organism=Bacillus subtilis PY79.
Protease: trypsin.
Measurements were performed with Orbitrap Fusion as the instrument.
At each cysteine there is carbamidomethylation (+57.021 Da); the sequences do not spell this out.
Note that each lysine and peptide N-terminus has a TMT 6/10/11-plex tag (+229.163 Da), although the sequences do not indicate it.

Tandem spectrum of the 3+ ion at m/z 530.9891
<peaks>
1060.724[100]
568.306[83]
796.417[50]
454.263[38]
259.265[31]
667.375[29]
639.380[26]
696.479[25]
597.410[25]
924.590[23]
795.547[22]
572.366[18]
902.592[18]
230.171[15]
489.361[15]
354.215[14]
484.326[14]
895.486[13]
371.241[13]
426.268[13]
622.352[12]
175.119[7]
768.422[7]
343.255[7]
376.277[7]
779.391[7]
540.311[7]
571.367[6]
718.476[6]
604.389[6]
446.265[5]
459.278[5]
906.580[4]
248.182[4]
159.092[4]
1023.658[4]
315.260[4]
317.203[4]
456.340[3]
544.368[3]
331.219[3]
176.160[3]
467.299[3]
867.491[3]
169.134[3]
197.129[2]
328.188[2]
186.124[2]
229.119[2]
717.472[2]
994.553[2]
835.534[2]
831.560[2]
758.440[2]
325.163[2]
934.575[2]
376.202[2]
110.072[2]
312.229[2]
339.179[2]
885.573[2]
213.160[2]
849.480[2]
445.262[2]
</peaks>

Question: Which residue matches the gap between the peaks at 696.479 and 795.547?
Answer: Between the peaks lies a gap of 99.068, matching valine (V), for which the residue mass is 99.068.

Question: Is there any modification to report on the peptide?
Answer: No, there is none to report.

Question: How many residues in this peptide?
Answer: The peptide has 12 residues.

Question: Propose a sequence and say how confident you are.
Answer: SHNVEVVLLPVR
Reliability: 99%

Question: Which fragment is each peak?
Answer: b3 at 568.306, b5 at 796.417, b2 at 454.263, b4 at 667.375, a4 at 639.380, y6 at 696.479, y5 at 597.410, y8 at 924.590, y7 at 795.547, cleaved tag at 230.171, y3-NH3 at 354.215, y4 at 484.326, b6 at 895.486, y3 at 371.241, a2 at 426.268, y1 at 175.119, a5 at 768.422, b5-NH3 at 779.391, a3 at 540.311, y8-H2O at 906.580, y9 at 1023.658, b1 at 317.203, y4-NH3 at 467.299, a6 at 867.491, int. PV-CO at 169.134, int. PV at 197.129, int. VEV at 328.188, y3^2+ at 186.124, int. VE at 229.119, b7 at 994.553, imm. H at 110.072, int. VVL at 312.229, int. VL at 213.160

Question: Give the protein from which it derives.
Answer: Uncharacterized protein YkgA (ykgA, O34497), residues 68 to 79.